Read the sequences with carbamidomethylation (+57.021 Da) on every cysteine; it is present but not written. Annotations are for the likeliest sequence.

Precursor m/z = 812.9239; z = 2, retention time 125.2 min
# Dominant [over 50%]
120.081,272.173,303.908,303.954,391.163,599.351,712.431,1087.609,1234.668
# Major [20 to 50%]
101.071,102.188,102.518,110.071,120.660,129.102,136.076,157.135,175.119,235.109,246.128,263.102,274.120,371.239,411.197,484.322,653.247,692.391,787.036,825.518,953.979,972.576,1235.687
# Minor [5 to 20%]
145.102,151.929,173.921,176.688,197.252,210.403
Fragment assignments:
101.07 → imm. Q
120.08 → imm. F
175.12 → y1
235.11 → a2
263.10 → b2
272.17 → y2
371.24 → y3
391.16 → b3
484.32 → y4
599.35 → y5
653.25 → b5
712.43 → y6
825.52 → y7
972.58 → y8
1087.61 → y9
1234.67 → y10
Likeliest peptide: FDQFDFLIDIVPR
Assignment confidence: 99%
Other possibilities: none close
Calculated monoisotopic mass: 1623.8297 Da
Share of listed intensity explained: 54%
Bond coverage: 11 of 12
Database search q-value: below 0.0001
Organism: Mus musculus

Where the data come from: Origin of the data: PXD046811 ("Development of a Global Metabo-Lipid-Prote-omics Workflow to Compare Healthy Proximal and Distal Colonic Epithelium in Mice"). Species sampled: Mus musculus. Recorded for this sample: genotype: wild type; health: healthy. Proteolysis: trypsin. Instrument: Q Exactive HF-X; fragmentation: HCD.